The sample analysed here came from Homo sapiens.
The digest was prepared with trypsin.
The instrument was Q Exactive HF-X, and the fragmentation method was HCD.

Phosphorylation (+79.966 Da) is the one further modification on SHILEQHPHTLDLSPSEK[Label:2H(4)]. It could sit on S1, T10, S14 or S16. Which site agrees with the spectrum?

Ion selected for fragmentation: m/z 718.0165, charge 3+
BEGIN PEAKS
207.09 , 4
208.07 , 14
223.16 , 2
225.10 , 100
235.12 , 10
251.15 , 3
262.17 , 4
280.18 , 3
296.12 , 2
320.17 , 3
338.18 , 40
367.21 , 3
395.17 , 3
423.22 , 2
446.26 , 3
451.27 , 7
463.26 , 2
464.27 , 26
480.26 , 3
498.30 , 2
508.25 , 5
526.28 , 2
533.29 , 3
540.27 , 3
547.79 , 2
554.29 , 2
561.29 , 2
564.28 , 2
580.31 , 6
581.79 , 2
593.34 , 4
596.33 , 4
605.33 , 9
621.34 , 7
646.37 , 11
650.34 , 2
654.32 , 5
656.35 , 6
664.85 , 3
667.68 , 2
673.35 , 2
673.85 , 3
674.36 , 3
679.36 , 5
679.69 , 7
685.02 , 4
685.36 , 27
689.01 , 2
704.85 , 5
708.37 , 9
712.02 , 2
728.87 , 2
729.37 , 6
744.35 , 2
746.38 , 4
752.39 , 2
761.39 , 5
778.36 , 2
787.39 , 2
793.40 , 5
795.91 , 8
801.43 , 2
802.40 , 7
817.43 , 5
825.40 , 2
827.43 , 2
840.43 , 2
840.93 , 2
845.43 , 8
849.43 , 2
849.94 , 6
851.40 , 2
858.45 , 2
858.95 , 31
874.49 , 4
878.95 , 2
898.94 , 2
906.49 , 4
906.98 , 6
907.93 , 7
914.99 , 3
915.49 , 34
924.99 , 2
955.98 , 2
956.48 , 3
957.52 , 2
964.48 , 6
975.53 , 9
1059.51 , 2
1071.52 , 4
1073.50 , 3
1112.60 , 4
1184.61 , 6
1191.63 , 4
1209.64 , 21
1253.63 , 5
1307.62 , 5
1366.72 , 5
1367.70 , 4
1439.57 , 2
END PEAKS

Modification at S14 explains y3 at 367.21 and y4 at 464.27; modification at S16 does not. Modification at S14 explains b12(2+) at 704.85 and y6 at 744.35; modification at T10 does not. b2 at 225.10, b3 at 338.18 and b6 at 708.37 will fit S14 but will not fit S1. Modification site S14, peptide SHILEQHPHTLDLS[Phospho]PSEK[Label:2H(4)].

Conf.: almost certain, 99%
Assignments: 207.09 is b2-H2O | 223.16 is internal HI-CO | 225.10 is b2 | 235.12 is internal HP | 251.15 is internal HI | 262.17 is y2-H2O | 280.18 is y2 | 320.17 is b3-H2O | 338.18 is b3 | 367.21 is y3 | 395.17 is internal EQH | 423.22 is b7(2+) | 446.26 is y4-H2O | 451.27 is b4 | 464.27 is y4 | 508.25 is internal LEQH | 533.29 is y5-H3PO4 | 540.27 is b9(2+) | 580.31 is b5 | 581.79 is b10-H2O(2+) | 605.33 is y11-H3PO4(2+) | 646.37 is y6-H3PO4 | 654.32 is y11(2+) | 673.85 is y12-H3PO4(2+) | 674.36 is y12-H3PO4(2+) 13C | 685.36 is precursor-H3PO4(3+) | 689.01 is y17(3+) | 704.85 is b12(2+) | 708.37 is b6 | 712.02 is precursor-H2O(3+) | 744.35 is y6 | 752.39 is b13-H2O(2+) | 761.39 is b13(2+) | 778.36 is y13-NH3(2+) | 795.91 is b14-H3PO4(2+) | 802.40 is y14-H3PO4(2+) | 817.43 is a7 | 845.43 is b7 | 851.40 is y14(2+) | 858.95 is y15-H3PO4(2+) | 874.49 is y8-H3PO4 | 898.94 is y15-H2O(2+) | 907.93 is y15(2+) | 915.49 is y16-H3PO4(2+) | 964.48 is y16(2+) | 975.53 is y9-H3PO4 | 1073.50 is y9 | 1112.60 is y10-H3PO4 | 1209.64 is y11-H3PO4 | 1307.62 is y11